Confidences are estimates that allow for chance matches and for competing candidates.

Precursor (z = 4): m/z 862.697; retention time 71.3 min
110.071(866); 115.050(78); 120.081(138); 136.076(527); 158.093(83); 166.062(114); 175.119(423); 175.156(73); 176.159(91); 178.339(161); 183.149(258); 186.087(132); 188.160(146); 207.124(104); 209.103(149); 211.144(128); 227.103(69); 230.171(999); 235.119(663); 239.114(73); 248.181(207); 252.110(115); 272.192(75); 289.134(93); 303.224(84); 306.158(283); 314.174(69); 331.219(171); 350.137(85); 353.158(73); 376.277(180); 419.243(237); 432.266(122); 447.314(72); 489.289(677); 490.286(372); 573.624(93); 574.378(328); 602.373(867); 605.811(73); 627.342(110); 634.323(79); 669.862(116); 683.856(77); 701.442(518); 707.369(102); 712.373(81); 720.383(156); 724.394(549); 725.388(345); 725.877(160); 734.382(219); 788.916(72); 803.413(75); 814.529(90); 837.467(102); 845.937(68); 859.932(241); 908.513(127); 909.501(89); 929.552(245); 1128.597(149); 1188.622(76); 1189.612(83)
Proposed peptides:
#1 [+229.1629]-TTGIVLDSGDGVTHNVPIYEGYALPHAIMR and a sodium ion in place of a proton (+21.982 Da), position not fixed by the fragments (0.90)
Measured neutral mass: 3446.759 Da
Labelled peaks:
110.071: immonium H
136.076: immonium Y
158.093: y1-17
175.119: y1
183.149: internal-PI-28
207.124: internal-PH-28
209.103: internal-HA
211.144: internal-PI
230.171: intact tag
235.119: internal-PH
239.114: internal-TH
252.110: internal-HN
289.134: y2-17
303.224: a1
306.158: y2
314.174: y5(2+)
331.219: b1
350.137: internal-YEG
353.158: internal-THN
419.243: y3
432.266: b2
489.289: b3
490.286: y4
574.378: a4
602.373: b4
627.342: y5
701.442: b5
707.369: y6-17
724.394: y6
814.529: b6
859.932: b15(2+)
908.513: y8
929.552: b7
1128.597: y10

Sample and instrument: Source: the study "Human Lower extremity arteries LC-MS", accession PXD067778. The sample derives from Homo sapiens. Sample conditions: material: lower extremity artery. Enzyme: trypsin. Acquisition details: instrument TripleTOF 5600, fragmentation HCD.